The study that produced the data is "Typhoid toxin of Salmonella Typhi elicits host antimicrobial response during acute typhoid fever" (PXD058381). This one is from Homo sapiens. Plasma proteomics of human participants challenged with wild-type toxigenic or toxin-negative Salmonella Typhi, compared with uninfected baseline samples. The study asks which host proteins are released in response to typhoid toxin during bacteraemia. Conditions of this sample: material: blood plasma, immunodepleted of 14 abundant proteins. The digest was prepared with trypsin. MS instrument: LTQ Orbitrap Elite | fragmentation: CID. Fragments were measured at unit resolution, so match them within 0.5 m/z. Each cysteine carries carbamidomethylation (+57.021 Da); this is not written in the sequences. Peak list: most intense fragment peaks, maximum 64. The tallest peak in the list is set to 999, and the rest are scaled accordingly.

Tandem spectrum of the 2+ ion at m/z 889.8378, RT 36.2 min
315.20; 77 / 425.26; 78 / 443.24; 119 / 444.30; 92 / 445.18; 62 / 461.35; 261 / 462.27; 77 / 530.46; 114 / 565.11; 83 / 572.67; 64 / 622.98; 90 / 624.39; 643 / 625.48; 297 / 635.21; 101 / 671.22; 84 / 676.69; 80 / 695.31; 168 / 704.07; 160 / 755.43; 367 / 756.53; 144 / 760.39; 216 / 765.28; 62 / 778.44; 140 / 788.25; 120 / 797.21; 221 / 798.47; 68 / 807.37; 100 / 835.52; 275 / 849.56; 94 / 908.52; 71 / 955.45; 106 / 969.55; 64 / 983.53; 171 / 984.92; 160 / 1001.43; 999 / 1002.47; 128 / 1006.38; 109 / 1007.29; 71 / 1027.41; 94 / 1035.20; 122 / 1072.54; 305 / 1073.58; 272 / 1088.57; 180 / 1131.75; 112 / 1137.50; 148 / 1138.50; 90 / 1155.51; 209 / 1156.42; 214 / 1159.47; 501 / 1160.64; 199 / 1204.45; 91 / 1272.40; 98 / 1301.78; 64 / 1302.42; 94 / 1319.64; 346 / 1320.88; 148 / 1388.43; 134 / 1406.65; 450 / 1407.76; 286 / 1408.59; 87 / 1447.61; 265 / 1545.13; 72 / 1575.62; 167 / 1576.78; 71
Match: ADGESCSAS[Formyl]MMYQEGK - 90%
Molecular formula: C69H107N19O30S3
Calculated mass: 1777.6593 Da
Precursor mass error: +1.0 ppm
Share of listed intensity explained: 61%
Bonds covered: 9 of 15
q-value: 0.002
Ions assigned:
461.35: y4
624.39: y5
755.43: y6
1001.43: y8
1072.54: y9
1159.47: y10
1319.64: y11
1406.65: y12
704.07: y12++
778.44: b8
1155.51: b11
1575.62: b14
315.20: y3-H2O
983.53: y8-H2O
1301.78: y11-H2O
760.39: b8-H2O
1006.38: b10-H2O
1137.50: b11-H2O
443.24: y4-H2O or b5-NH3
462.27: y4 M+1
625.48: y5 M+1
756.53: y6 M+1
1002.47: y8 M+1
1007.29: b10-H2O M+1
1138.50: b11-H2O M+1
1160.64: y10 M+1
1407.76: y12 M+1
1576.78: b14 M+1